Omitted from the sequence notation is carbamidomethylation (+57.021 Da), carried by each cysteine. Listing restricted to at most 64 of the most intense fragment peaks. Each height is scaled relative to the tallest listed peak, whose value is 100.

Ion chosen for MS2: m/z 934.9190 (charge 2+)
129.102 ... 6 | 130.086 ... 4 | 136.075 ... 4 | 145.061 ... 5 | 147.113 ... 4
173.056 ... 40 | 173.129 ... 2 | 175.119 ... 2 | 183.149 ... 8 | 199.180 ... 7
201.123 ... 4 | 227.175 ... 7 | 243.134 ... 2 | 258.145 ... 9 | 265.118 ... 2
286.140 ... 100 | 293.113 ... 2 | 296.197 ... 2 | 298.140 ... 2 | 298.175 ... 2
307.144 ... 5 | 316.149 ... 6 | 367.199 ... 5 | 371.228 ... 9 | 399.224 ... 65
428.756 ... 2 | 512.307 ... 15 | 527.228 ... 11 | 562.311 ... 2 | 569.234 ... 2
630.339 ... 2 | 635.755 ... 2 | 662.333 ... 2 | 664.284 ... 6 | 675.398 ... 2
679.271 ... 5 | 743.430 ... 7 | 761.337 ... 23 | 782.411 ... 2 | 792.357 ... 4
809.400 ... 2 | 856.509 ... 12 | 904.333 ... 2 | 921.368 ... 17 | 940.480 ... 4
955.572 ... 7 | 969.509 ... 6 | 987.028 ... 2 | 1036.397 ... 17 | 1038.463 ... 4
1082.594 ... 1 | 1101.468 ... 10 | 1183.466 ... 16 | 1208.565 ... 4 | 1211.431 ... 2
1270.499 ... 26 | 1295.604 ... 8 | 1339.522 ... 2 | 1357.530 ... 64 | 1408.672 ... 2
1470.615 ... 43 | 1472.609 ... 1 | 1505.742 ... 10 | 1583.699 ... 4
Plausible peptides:
1) (+43.01)-EIILSSFDCPHCGYK	0.90
Explained intensity: 81% | Bonds covered: 13 of 14 | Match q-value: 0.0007 | Observed mass: 1867.823 Da | Order taken from the database: G13-Y14
Assignments:
129.102 ... 6 <y1-H2O> | 130.086 ... 4 <y1-NH3> | 136.075 ... 4 <Y immonium> | 145.061 ... 5 <a1> | 147.113 ... 4 <y1>
173.056 ... 40 <b1> | 173.129 ... 2 <int(LS-CO)> | 175.119 ... 2 <?> | 183.149 ... 8 <?> | 199.180 ... 7 <int(II-CO)>
201.123 ... 4 <int(LS)> | 227.175 ... 7 <int(II)> | 243.134 ... 2 <?> | 258.145 ... 9 <a2> | 265.118 ... 2 <?>
286.140 ... 100 <b2> | 293.113 ... 2 <?> | 296.197 ... 2 <?> | 298.140 ... 2 <?> | 298.175 ... 2 <?>
307.144 ... 5 <?> | 316.149 ... 6 <?> | 367.199 ... 5 <y3> | 371.228 ... 9 <a3> | 399.224 ... 65 <b3>
428.756 ... 2 <?> | 512.307 ... 15 <b4> | 527.228 ... 11 <y4> | 562.311 ... 2 <?> | 569.234 ... 2 <?>
630.339 ... 2 <?> | 635.755 ... 2 <y10^2> | 662.333 ... 2 <?> | 664.284 ... 6 <y5> | 675.398 ... 2 <?>
679.271 ... 5 <y11^2> | 743.430 ... 7 <?> | 761.337 ... 23 <y6> | 782.411 ... 2 <?> | 792.357 ... 4 <y13^2>
809.400 ... 2 <?> | 856.509 ... 12 <?> | 904.333 ... 2 <?> | 921.368 ... 17 <y7> | 940.480 ... 4 <?>
955.572 ... 7 <?> | 969.509 ... 6 <?> | 987.028 ... 2 <?> | 1036.397 ... 17 <y8> | 1038.463 ... 4 <?>
1082.594 ... 1 <?> | 1101.468 ... 10 <?> | 1183.466 ... 16 <y9> | 1208.565 ... 4 <?> | 1211.431 ... 2 <?>
1270.499 ... 26 <y10> | 1295.604 ... 8 <?> | 1339.522 ... 2 <y11-H2O> | 1357.530 ... 64 <y11> | 1408.672 ... 2 <?>
1470.615 ... 43 <y12> | 1472.609 ... 1 <?> | 1505.742 ... 10 <?> | 1583.699 ... 4 <y13>

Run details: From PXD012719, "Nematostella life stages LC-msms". The origin of the sample is Nematostella vectensis. Protein digestion was performed with trypsin. Data acquired on Q Exactive. Fragments with a clear isotope pattern were recalculated as singly charged ions.